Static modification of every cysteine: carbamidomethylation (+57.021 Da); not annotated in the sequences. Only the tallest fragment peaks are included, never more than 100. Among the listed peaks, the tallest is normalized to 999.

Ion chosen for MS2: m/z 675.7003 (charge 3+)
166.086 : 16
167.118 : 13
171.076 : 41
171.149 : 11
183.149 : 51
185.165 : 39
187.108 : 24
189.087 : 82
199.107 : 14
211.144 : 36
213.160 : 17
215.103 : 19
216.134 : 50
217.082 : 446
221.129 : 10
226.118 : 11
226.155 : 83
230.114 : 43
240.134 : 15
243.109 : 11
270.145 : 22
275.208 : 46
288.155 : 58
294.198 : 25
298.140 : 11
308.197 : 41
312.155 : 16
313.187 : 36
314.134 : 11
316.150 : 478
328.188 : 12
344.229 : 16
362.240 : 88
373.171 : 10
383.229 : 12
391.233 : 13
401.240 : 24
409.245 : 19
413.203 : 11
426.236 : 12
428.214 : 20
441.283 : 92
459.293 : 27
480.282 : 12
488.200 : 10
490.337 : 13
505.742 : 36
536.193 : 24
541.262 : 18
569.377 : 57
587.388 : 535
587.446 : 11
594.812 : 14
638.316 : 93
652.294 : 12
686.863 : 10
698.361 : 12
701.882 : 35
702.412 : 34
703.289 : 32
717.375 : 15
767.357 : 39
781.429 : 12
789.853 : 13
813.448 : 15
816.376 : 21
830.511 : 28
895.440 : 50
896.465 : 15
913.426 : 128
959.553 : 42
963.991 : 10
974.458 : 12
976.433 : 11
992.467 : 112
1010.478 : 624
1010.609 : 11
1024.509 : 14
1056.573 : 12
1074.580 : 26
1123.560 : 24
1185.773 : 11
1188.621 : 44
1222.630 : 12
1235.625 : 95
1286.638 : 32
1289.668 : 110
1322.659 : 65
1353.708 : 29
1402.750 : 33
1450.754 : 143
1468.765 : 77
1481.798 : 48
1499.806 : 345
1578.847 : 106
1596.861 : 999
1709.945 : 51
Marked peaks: y2+ = 275.21, y3+ = 362.24, y4+ = 490.34, y5+ = 587.39, y5++ = 294.20, y6+ = 702.41, y7+ = 830.51, y8+ = 959.55, y8++ = 480.28, y9+ = 1074.58, y10+ = 1188.62, y10++ = 594.81, y11+ = 1289.67, y12+ = 1402.75, y12++ = 701.88, y13+ = 1499.81, y14+ = 1596.86, y15+ = 1709.95, b2+ = 217.08, b3+ = 316.15, y3-H2O+ = 344.23, y5-H2O+ = 569.38, y9-H2O+ = 1056.57, y13-H2O+ = 1481.80, y14-H2O+ = 1578.85, b3-H2O+ = 298.14, a2+ = 189.09, a3+ = 288.16, LP-CO internal = 183.15, VL-CO internal = 185.17, DV-CO internal = 187.11, LP internal = 211.14, VL internal = 213.16, DV internal = 215.10, KS internal = 216.13, PK internal = 226.16, LPP internal = 308.20, PKS internal = 313.19, DVL internal = 328.19, DEK internal = 373.17, PPLT internal = 409.25, PLTN internal = 426.24, DPKS internal = 428.21, PKSK internal = 441.28, DEKD internal = 488.20, PLTND internal = 541.26, PPLTND internal = 638.32
Best candidate: TDVLPPLTNDEKDPKSKK - confident
Precursor error: +0.0 ppm
Neutral mass: 2024.079 Da
Stretches of unproven order: T1-D2

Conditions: The analysed material came from Caenorhabditis elegans. Meiotic nuclei isolated from young adults; anti-HA immunoprecipitation of SYP-4::HA, SDS-PAGE, in-gel trypsin or chymotrypsin digestion; nanoLC C18 (HSS T3) coupled to Orbitrap Fusion Lumos, positive mode, data-dependent MS/MS; Mascot search with phospho (STY). Recorded for this sample: strain: syp-4::ha(ie29); gfp::cosa-1(meIs8); genotype: HA-tagged SYP-4, GFP-tagged COSA-1; material: meiotic nuclei from germline; time: young adult (48 hours after L1); medium: peptone-enriched nematode growth medium with E. coli OP50; treatment: bait: anti-HA antibody (SYP-4::HA); extract: anti-HA immunoprecipitation, in-gel digestion. The proteins were cleaved with chymotrypsin.